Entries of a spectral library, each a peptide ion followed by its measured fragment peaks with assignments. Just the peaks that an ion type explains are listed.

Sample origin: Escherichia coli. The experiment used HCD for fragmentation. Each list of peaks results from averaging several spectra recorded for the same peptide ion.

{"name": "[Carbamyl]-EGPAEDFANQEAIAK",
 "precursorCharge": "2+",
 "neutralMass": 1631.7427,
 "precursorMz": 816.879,
 "peaks": [[102.06,148,"immonium E"],[120.08,219,"immonium F"],[127.09,405,"internal GP-28"],[129.10,546,"y1-18"],[130.09,361,"y1-17"],[141.10,186,"internal PA-28"],[147.11,636,"y1"],[155.08,566,"internal GP"],[169.10,276,"internal PA"],[173.06,175,"b1"],[200.14,155,"y2-18"],[218.15,903,"y2"],[226.12,618,"internal GPA"],[230.08,165,"b2"],[298.14,421,"internal PAE"],[309.12,189,"b3-18"],[327.13,338,"b3"],[331.23,321,"y3"],[355.16,486,"internal GPAE"],[398.17,152,"b4"],[402.27,443,"y4"],[413.17,312,"internal PAED"],[443.19,164,"internal ANQE"],[531.31,223,"y5"],[659.37,185,"y6"],[702.34,287,"y13(2+)"],[730.85,211,"y14(2+)"],[773.42,577,"y7"],[844.45,741,"y8"],[991.52,674,"y9"],[1106.54,1000,"y10"],[1235.59,473,"y11"],[1306.62,244,"y12"]]}
Estimated probability: 0.99